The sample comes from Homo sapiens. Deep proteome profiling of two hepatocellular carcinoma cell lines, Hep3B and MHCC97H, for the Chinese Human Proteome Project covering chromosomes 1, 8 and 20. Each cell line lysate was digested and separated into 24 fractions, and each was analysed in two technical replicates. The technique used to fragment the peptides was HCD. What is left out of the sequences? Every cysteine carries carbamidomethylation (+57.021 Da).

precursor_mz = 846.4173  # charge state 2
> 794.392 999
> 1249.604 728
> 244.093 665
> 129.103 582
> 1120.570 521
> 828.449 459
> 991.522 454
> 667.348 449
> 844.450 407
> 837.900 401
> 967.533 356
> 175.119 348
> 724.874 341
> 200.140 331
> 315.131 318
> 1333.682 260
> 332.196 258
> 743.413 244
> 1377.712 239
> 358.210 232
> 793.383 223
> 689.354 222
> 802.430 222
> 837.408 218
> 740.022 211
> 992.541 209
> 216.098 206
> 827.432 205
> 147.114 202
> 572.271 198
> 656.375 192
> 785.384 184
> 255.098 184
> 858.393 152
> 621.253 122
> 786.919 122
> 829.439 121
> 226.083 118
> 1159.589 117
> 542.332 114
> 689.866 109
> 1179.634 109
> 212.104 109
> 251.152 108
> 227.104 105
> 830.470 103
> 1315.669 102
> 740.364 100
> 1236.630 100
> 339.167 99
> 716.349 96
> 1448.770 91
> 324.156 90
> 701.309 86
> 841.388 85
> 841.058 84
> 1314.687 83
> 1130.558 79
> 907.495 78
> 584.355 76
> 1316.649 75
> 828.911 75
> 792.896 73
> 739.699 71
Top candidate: NEAKEEFTSGGPLGQK (prob. 0.99)
Modified residues: none
Elemental formula: C72H114N20O27
Theoretical neutral mass: 1690.8162 Da
Matched intensity: 52%
Backbone bonds with an ion: 11 of 15
Order not fixed by the main ion series: N1-E2, P12-L13, G14-Q15
Annotated peaks: 147.114 -> y1, 332.196 -> y3, 542.332 -> y5, 656.375 -> y7, 743.413 -> y8, 844.450 -> y9, 991.522 -> y10, 1120.570 -> y11, 1249.604 -> y12, 1377.712 -> y13, 689.354 -> y13²⁺, 724.874 -> y14²⁺, 244.093 -> b2, 315.131 -> b3, 572.271 -> b5, 701.309 -> b6, 129.103 -> y1-H2O, 827.432 -> y9-NH3, 716.349 -> y14-NH3²⁺, 226.083 -> b2-H2O, 216.098 -> a2, 837.408 -> precursor-H2O²⁺, 837.900 -> precursor-NH3²⁺, 200.140 -> AK internal, 212.104 -> GGP internal